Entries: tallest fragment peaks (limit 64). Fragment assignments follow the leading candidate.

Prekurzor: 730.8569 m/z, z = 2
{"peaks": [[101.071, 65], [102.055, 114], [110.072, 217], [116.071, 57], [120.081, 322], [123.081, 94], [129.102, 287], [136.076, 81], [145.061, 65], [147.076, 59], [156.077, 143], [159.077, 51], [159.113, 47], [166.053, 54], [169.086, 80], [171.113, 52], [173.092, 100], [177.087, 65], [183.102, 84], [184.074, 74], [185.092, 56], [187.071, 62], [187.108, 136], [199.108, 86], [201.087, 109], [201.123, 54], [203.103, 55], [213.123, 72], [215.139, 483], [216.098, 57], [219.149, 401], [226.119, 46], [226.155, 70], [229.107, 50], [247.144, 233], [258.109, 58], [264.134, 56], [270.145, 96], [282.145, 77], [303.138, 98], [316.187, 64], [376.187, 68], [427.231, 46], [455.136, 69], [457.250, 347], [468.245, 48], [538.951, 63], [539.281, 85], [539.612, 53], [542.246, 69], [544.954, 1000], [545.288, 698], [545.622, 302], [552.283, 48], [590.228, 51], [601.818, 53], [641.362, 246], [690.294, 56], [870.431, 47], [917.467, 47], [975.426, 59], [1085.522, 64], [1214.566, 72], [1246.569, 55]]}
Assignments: {"215.139": "y2+ +PV", "641.362": "y6+", "870.431": "y8+ +ND", "1085.522": "y10+ +SQ", "1214.566": "y11+ +E", "247.144": "b2+ +FV", "376.187": "b3+ +E", "1246.569": "b11+", "219.149": "a2+", "427.231": "internal PKNS", "101.071": "Q immonium", "102.055": "E immonium", "120.081": "F immonium"}
ID: FVESQNDPKNSPV (90%)
Elemental formula: C63H97N17O23 | Error: +3.4 ppm | Bonds covered: 5 of 12 | Protein: Lysosomal protective protein (Ctsa, P16675) | Protein positions: 61-73 | Protein's organism: Mus musculus | Observed mass: 1459.699 Da

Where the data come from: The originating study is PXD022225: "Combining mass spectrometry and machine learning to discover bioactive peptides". The sample analysed here came from Mus musculus. Conditions of this sample: material: brain; strain: C57BL/KS; genotype: Lepr db/+; health: lean control; time: age 15 weeks. Which protease was used? None; the peptides were measured undigested. Precursors were fragmented using HCD.